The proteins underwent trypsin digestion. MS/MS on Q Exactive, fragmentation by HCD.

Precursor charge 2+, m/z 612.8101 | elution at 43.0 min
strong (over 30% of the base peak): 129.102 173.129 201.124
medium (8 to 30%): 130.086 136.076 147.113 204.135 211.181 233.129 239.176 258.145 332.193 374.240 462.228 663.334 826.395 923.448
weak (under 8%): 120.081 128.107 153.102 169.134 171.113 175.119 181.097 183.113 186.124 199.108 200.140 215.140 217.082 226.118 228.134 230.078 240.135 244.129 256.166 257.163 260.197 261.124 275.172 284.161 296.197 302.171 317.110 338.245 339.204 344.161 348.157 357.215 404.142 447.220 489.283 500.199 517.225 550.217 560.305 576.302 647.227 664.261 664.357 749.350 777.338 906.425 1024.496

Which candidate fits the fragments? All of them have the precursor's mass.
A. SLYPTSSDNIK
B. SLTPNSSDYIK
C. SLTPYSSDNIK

SLTPYSSDNIK, choice C.

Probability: 0.99
Annotated peaks:
- y1-H2O, 129.102
- y1-NH3, 130.086
- imm. Y, 136.076
- y1, 147.113
- TP-CO internal, 171.113
- a2, 173.129
- TP-H2O internal, 181.097
- b2-H2O, 183.113
- TP internal, 199.108
- NI-CO internal, 200.140
- b2, 201.124
- LT internal, 215.140
- NI internal, 228.134
- DN internal, 230.078
- PY-CO internal, 233.129
- y2, 260.197
- PY internal, 261.124
- b3-H2O, 284.161
- b3, 302.171
- SDN internal, 317.110
- PYS internal, 348.157
- y3-NH3, 357.215
- y3, 374.240
- SSDN internal, 404.142
- y8(2+), 462.228
- PYSSD internal, 550.217
- y5, 576.302
- y6, 663.334
- PYSSDN internal, 664.261
- y7, 826.395
- y8-NH3, 906.425
- y8, 923.448
- y9, 1024.496